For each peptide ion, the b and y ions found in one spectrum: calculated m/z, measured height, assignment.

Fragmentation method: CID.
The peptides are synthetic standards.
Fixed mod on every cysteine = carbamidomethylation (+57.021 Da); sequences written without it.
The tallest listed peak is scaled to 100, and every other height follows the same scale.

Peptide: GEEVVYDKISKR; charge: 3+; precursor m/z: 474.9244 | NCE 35
175.119 (1.5) <y1>
187.071 (16.8) <b2>
195.627 (0.2) <y3^2+>
252.169 (0.6) <y4^2+>
303.214 (0.4) <y2>
316.114 (12.6) <b3>
316.216 (12.6) <y5^2+>
373.730 (2.1) <y6^2+>
390.246 (4.2) <y3>
415.182 (4.6) <b4>
455.261 (15.4) <y7^2+>
460.722 (0.2) <b8^2+>
503.330 (2.9) <y4>
504.795 (55.8) <y8^2+>
514.251 (1.9) <b5>
517.264 (0.2) <b9^2+>
554.330 (37.1) <y9^2+>
618.851 (100.0) <y10^2+>
624.827 (0.1) <b11^2+>
631.425 (1.7) <y5>
677.314 (0.4) <b6>
683.372 (0.3) <y11^2+>
746.452 (0.9) <y6>
792.341 (0.8) <b7>
909.515 (0.8) <y7>
920.436 (0.7) <b8>
1008.584 (0.2) <y8>
1033.520 (0.1) <b9>
1120.552 (0.1) <b10>

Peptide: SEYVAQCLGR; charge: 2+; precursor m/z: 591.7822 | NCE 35
175.119 (2.2) <y1>
217.082 (13.9) <b2>
232.140 (19.3) <y2>
317.160 (0.1) <y5^2+>
345.224 (9.9) <y3>
352.679 (1.1) <y6^2+>
380.145 (40.1) <b3>
402.213 (1.4) <y7^2+>
479.214 (40.0) <b4>
483.745 (73.7) <y8^2+>
505.255 (39.0) <y4>
550.251 (27.5) <b5>
633.314 (49.4) <y5>
678.309 (18.9) <b6>
704.351 (100.0) <y6>
803.419 (40.4) <y7>
838.340 (7.7) <b7>
951.424 (27.0) <b8>
966.483 (31.1) <y8>
1008.445 (9.0) <b9>

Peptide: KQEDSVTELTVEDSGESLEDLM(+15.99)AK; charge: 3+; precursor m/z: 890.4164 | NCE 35
251.119 (1.3) <b4^2+>
294.635 (2.0) <b5^2+>
297.152 (0.7) <y5^2+>
344.169 (4.0) <b6^2+>
365.185 (31.4) <y3>
386.203 (2.3) <b3>
418.215 (0.6) <y7^2+>
459.214 (3.3) <b8^2+>
478.269 (14.6) <y4>
501.230 (7.2) <b4>
526.252 (4.9) <y9^2+>
554.763 (4.1) <y10^2+>
566.280 (5.6) <b10^2+>
588.262 (6.4) <b5>
593.296 (45.0) <y5>
598.279 (8.1) <y11^2+>
615.814 (15.0) <b11^2+>
655.793 (5.4) <y12^2+>
680.336 (9.3) <b12^2+>
687.331 (11.1) <b6>
720.314 (14.4) <y13^2+>
722.339 (65.2) <y6>
737.849 (19.8) <b13^2+>
769.848 (8.2) <y14^2+>
781.365 (34.8) <b14^2+>
788.378 (16.7) <b7>
820.372 (13.1) <y15^2+>
835.423 (28.4) <y7>
874.397 (62.5) <b16^2+>
876.914 (23.9) <y16^2+>
917.421 (20.3) <b8>
917.913 (20.3) <b17^2+>
922.455 (58.1) <y8>
941.435 (14.7) <y17^2+>
974.455 (43.9) <b18^2+>
1030.505 (32.4) <b9>
1038.976 (49.7) <b19^2+>
1041.493 (3.9) <y19^2+>
1051.498 (17.2) <y9>
1096.490 (49.3) <b20^2+>
1108.519 (32.7) <y10>
1131.553 (16.4) <b10>
1142.523 (3.6) <y21^2+>
1153.032 (100.0) <b21^2+>
1195.551 (21.9) <y11>
1226.550 (39.6) <b22^2+>
1230.621 (17.5) <b11>
1262.068 (21.5) <b23^2+>
1310.578 (11.5) <y12>
1359.664 (10.1) <b12>
1439.621 (14.3) <y13>
1474.691 (4.2) <b13>
1538.689 (1.2) <y14>
1561.723 (1.8) <b14>
1639.737 (0.9) <y15>
1747.787 (0.9) <b16>
1881.863 (0.5) <y17>

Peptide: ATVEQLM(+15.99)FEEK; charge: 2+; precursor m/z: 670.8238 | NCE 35
350.155 (0.2) <y5^2+>
401.203 (18.8) <b4>
405.198 (20.2) <y3>
406.697 (4.0) <y6^2+>
470.726 (5.7) <y7^2+>
529.262 (17.8) <b5>
535.247 (8.9) <y8^2+>
552.266 (80.3) <y4>
642.346 (28.0) <b6>
699.302 (95.0) <y5>
789.381 (30.2) <b7>
812.386 (91.4) <y6>
936.450 (17.5) <b8>
940.444 (94.8) <y7>
1065.492 (22.3) <b9>
1069.487 (100.0) <y8>
1168.555 (23.9) <y9>
1194.535 (20.1) <b10>
1269.603 (0.2) <y10>

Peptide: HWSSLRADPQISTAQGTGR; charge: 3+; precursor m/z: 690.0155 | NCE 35
206.092 (0.1) <b3^2+>
232.140 (0.5) <y2>
249.608 (0.1) <b4^2+>
295.156 (0.6) <y6^2+>
306.150 (0.9) <b5^2+>
324.146 (23.3) <b2>
333.188 (0.6) <y3>
384.201 (2.2) <b6^2+>
389.196 (1.7) <y8^2+>
390.210 (3.2) <y4>
411.178 (1.4) <b3>
419.720 (0.3) <b7^2+>
445.738 (1.2) <y9^2+>
477.233 (100.0) <b8^2+>
498.210 (1.3) <b4>
518.268 (2.8) <y5>
525.759 (2.2) <b9^2+>
558.294 (12.6) <y11^2+>
589.305 (12.9) <y6>
589.789 (12.9) <b10^2+>
611.294 (1.8) <b5>
646.331 (14.6) <b11^2+>
651.326 (1.2) <y13^2+>
729.376 (1.2) <y14^2+>
740.371 (1.2) <b13^2+>
767.395 (4.0) <b6>
775.889 (1.4) <b14^2+>
777.385 (30.2) <y8>
785.918 (2.9) <y15^2+>
829.434 (11.1) <y16^2+>
839.918 (4.1) <b15^2+>
868.429 (1.8) <b16^2+>
890.469 (9.5) <y9>
918.953 (1.5) <b17^2+>
947.464 (2.7) <b18^2+>
953.459 (9.6) <b8>
965.990 (75.6) <y18^2+>
1018.528 (1.1) <y10>
1050.512 (0.4) <b9>
1115.580 (67.6) <y11>
1178.570 (1.8) <b10>
1230.607 (0.1) <y12>
1301.644 (0.4) <y13>

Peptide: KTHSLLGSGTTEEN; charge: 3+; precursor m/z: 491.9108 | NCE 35
184.108 (0.1) <b3^2+>
230.150 (0.2) <b2>
262.103 (2.3) <y2>
284.166 (0.1) <b5^2+>
340.708 (1.3) <b6^2+>
367.209 (0.1) <b3>
369.219 (0.3) <b7^2+>
391.146 (0.8) <y3>
412.735 (0.7) <b8^2+>
441.246 (0.2) <b9^2+>
454.241 (0.9) <b4>
492.194 (0.1) <y4>
542.293 (2.6) <b11^2+>
567.325 (0.4) <b5>
593.241 (0.3) <y5>
606.815 (19.5) <b12^2+>
622.791 (0.7) <y12^2+>
650.263 (0.3) <y6>
671.336 (100.0) <b13^2+>
673.315 (2.5) <y13^2+>
680.409 (0.7) <b6>
737.295 (0.4) <y7>
737.430 (0.4) <b7>
794.316 (0.2) <y8>
824.462 (0.1) <b8>
881.484 (0.1) <b9>
907.400 (0.1) <y9>
982.532 (0.1) <b10>
1020.484 (0.1) <y10>
1083.579 (0.1) <b11>
1212.622 (0.1) <b12>

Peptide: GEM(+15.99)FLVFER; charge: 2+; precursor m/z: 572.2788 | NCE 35
175.119 (3.0) <y1>
187.071 (2.1) <b2>
304.162 (17.2) <y2>
332.195 (0.1) <y5^2+>
334.107 (14.3) <b3>
451.230 (100.0) <y3>
479.247 (90.6) <y7^2+>
481.175 (14.7) <b4>
550.298 (79.5) <y4>
594.259 (48.9) <b5>
663.382 (29.8) <y5>
693.328 (73.1) <b6>
810.451 (41.0) <y6>
840.396 (18.1) <b7>
957.486 (14.0) <y7>
969.439 (12.9) <b8>

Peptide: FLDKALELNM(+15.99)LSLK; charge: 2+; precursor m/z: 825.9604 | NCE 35
260.197 (5.1) <y2>
261.160 (5.6) <b2>
347.229 (14.3) <y3>
376.187 (16.4) <b3>
409.226 (0.3) <b7^2+>
460.313 (11.7) <y4>
482.263 (0.8) <y8^2+>
504.282 (33.8) <b4>
574.323 (2.3) <y10^2+>
575.319 (40.5) <b5>
596.308 (8.1) <b10^2+>
607.348 (16.0) <y5>
638.371 (41.9) <y11^2+>
652.850 (1.2) <b11^2+>
688.403 (52.4) <b6>
695.884 (52.7) <y12^2+>
696.366 (52.7) <b12^2+>
721.391 (57.3) <y6>
752.426 (14.5) <y13^2+>
752.908 (14.5) <b13^2+>
817.445 (97.8) <b7>
834.475 (34.5) <y7>
930.529 (36.5) <b8>
963.518 (82.1) <y8>
1044.572 (12.0) <b9>
1076.602 (100.0) <y9>
1147.639 (89.0) <y10>
1191.608 (8.1) <b10>
1275.734 (3.4) <y11>
1304.692 (18.3) <b11>
1390.761 (5.4) <y12>
1391.724 (15.2) <b12>
1503.845 (1.9) <y13>
1504.808 (15.4) <b13>

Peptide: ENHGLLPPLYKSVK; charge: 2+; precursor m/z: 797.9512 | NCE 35
244.093 (0.8) <b2>
246.181 (1.1) <y2>
333.213 (3.2) <y3>
381.152 (3.5) <b3>
381.201 (3.5) <b7^2+>
438.173 (4.2) <b4>
461.308 (1.4) <y4>
466.284 (1.3) <y8^2+>
486.269 (0.5) <b9^2+>
522.826 (0.9) <y9^2+>
551.257 (16.6) <b5>
567.801 (0.6) <b10^2+>
607.879 (1.4) <y11^2+>
624.372 (5.0) <y5>
664.341 (52.0) <b6>
675.364 (9.3) <b12^2+>
676.408 (30.6) <y12^2+>
724.898 (10.7) <b13^2+>
733.430 (11.3) <y13^2+>
737.456 (2.9) <y6>
761.394 (4.4) <b7>
834.508 (5.1) <y7>
858.447 (0.7) <b8>
931.561 (100.0) <y8>
971.531 (1.7) <b9>
1044.645 (22.3) <y9>
1134.594 (2.3) <b10>
1157.729 (4.5) <y10>
1214.751 (11.0) <y11>
1262.689 (1.6) <b11>
1349.721 (0.7) <b12>
1351.810 (0.9) <y12>
1448.790 (1.8) <b13>
1465.853 (0.1) <y13>

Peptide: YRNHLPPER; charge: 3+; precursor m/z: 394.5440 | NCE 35
175.119 (8.9) <y1>
201.111 (5.3) <y3^2+>
249.637 (35.5) <y4^2+>
286.140 (12.3) <b4^2+>
304.162 (4.6) <y2>
306.179 (5.2) <y5^2+>
320.172 (2.7) <b2>
342.682 (100.0) <b5^2+>
374.709 (29.7) <y6^2+>
401.214 (10.2) <y3>
431.730 (4.1) <y7^2+>
434.215 (6.4) <b3>
498.267 (82.1) <y4>
504.257 (12.7) <b8^2+>
509.781 (3.5) <y8^2+>
571.274 (26.8) <b4>
611.351 (2.2) <y5>
684.358 (13.3) <b5>
748.410 (0.4) <y6>
781.410 (0.1) <b6>
862.453 (0.1) <y7>
878.463 (0.2) <b7>

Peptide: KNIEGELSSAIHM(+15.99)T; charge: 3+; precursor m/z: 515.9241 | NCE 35
243.140 (2.7) <b4^2+>
243.145 (2.7) <b2>
259.126 (2.0) <y4^2+>
267.101 (24.1) <y2>
294.644 (10.2) <y5^2+>
336.172 (4.0) <b6^2+>
338.160 (29.7) <y6^2+>
356.229 (7.2) <b3>
381.676 (52.9) <y7^2+>
392.714 (48.1) <b7^2+>
404.160 (70.2) <y3>
436.230 (100.0) <b8^2+>
438.218 (17.2) <y8^2+>
479.746 (25.5) <b9^2+>
485.272 (19.3) <b4>
515.264 (0.3) <b10^2+>
517.244 (0.8) <y4>
531.250 (7.8) <y10^2+>
542.293 (4.9) <b5>
571.806 (42.6) <b11^2+>
588.281 (78.6) <y5>
595.772 (4.0) <y11^2+>
640.336 (24.1) <b12^2+>
652.314 (3.3) <y12^2+>
671.336 (73.5) <b6>
675.313 (76.1) <y6>
709.335 (7.4) <y13^2+>
713.853 (41.1) <b13^2+>
762.345 (47.4) <y7>
784.420 (62.9) <b7>
871.452 (25.0) <b8>
875.429 (1.9) <y8>
958.484 (8.1) <b9>
1029.521 (8.1) <b10>
1142.605 (0.1) <b11>
1190.536 (0.2) <y11>